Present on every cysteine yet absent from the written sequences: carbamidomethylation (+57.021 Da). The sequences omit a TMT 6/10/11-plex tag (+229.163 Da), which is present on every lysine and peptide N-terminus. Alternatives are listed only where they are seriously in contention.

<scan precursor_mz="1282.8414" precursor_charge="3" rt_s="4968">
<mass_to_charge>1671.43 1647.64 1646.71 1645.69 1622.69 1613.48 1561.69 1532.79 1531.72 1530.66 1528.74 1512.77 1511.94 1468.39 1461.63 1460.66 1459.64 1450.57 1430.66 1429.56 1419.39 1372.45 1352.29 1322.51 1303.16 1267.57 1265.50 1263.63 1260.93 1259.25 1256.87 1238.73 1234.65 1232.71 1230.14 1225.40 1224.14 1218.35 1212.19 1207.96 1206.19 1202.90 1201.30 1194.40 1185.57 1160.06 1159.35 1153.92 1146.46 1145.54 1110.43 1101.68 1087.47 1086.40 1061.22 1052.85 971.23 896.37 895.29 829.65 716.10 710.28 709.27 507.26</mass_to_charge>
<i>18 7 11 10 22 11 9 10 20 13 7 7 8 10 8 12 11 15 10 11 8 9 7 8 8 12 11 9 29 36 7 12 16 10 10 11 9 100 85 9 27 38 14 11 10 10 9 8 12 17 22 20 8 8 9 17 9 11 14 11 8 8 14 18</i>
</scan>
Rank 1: RS[Phospho]SSEDDDLDVES[Phospho]DFDDASINSYSVSDGSTSR (35%) or RSSS[Phospho]EDDDLDVES[Phospho]DFDDASINSYSVSDGSTSR (30%) or RSS[Phospho]SEDDDLDVES[Phospho]DFDDASINSYSVSDGSTSR (30%)
From protein: Chromodomain-helicase-DNA-binding protein 4 (CHD4, Q14839) | Position in protein: 307-338 | Protein's organism: Homo sapiens | Precursor neutral mass: 3845.502 Da
Marked peaks under the best match:
- y5, 507.26
- y7, 709.27
- y9, 895.29
- y12, 1259.25
- y13, 1372.45
- y14, 1459.64
- y15, 1530.66
- y16, 1645.69
- y21²⁺, 1160.06
- b6, 971.23
- b7, 1086.40
- b8, 1201.30
- b10, 1429.56
- b11, 1528.74
- b12²⁺, 829.65
- b16²⁺, 1101.68
- b18²⁺, 1194.40
- b26²⁺, 1613.48
- y23-H3PO4²⁺, 1218.35
- b11-H3PO4²⁺, 716.10
- b18-H2O²⁺, 1185.57
- y11 or b18-H3PO4²⁺, 1145.54
- y14 iso1, 1460.66
- y16 iso1, 1646.71

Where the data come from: Organism(s): Homo sapiens. Sample conditions: strain: HEK293T; material: cells; extract: phosphopeptide enrichment (Fe-NTA); fraction: 3. The sample was digested using trypsin. MS2 spectra: CID, acquired on Orbitrap Fusion Lumos. Fragment masses are of low resolution, good to about 0.5 m/z.